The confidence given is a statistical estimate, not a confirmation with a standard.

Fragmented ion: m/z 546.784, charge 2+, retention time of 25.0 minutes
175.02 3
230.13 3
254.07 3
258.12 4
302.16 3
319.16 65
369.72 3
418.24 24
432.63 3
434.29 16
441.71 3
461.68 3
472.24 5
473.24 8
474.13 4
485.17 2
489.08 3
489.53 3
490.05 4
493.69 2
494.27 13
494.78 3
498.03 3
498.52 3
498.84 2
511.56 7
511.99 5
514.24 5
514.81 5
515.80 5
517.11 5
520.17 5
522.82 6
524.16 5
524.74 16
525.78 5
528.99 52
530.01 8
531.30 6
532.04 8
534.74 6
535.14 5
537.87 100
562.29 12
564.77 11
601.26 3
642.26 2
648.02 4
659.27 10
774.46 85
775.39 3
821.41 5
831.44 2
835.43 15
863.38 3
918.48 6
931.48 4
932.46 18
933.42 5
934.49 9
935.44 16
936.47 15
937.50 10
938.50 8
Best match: [TMTpro]-EQPDGSR - 0.99
Modifications: a TMTpro tag on the N-terminus
Formula: C38[13C]7H74N12[15N]2O17
Calculated mass: 1091.5532 Da
Explained intensity: 46%
Bond coverage: 4 of 6
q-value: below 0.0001
From protein: Bacterial transcriptional activator domain-containing protein (KY5_4695, A0A291QE28)
Position in protein: 255-261
Protein's organism: Streptomyces formicae
Ions assigned: y3-NH3 at 302.16; y3 at 319.16; b1 or y4 at 434.29; y5-NH3 at 514.24; y5 at 531.30; prec-H2O^2 at 537.87; b2 at 562.29; y6 or b3 at 659.27; b4 at 774.46; b4+i at 775.39; b5 at 831.44; b6 at 918.48

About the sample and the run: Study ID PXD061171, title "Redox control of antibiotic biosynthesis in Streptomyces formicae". Sample origin: Streptomyces formicae. Digest: trypsin. MS/MS on Orbitrap Eclipse, fragmentation by CID. MS2 resolution: low (0.5 m/z tolerance).